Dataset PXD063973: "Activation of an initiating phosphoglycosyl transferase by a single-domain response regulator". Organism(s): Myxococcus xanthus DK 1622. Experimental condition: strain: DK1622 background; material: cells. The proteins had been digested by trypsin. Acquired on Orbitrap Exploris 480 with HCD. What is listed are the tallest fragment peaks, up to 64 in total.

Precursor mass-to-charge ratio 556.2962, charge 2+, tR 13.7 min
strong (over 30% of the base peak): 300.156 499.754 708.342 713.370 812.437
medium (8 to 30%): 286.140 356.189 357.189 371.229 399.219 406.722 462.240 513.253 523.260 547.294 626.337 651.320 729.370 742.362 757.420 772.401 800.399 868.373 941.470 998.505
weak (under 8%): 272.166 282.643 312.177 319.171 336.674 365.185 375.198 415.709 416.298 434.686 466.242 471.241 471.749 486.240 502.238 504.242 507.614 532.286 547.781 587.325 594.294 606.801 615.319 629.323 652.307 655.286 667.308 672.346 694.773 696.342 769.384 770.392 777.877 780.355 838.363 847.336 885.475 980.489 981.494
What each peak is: y2 = 312.177, y4 = 513.253, y5 = 626.337, y6(2+) = 357.189, y7 = 812.437, y7(2+) = 406.722, y8 = 941.470, y8(2+) = 471.241, y9 = 998.505, y9(2+) = 499.754, b3 = 300.156, b4 = 399.219, b7 = 713.370, b8 = 800.399, y8-H2O(2+) = 462.240, y9-H2O = 980.489, y9-NH3 = 981.494, b7-NH3 = 696.342, a3 = 272.166, a4 = 371.229, p-H2O(2+) = 547.294, p-NH3(2+) = 547.781, internal GEV = 286.140
Possible identities: {"LGEVSLNSHR": "99%"}
Molecular formula: C46H78N16O16
Calculated monoisotopic mass: 1110.5782 Da
Mass error: -0.3 ppm
Backbone bonds with an ion: 8 of 9
Taxon: Myxococcus xanthus
Neutral mass: 1110.578 Da
Stretches of unproven order: H9-R10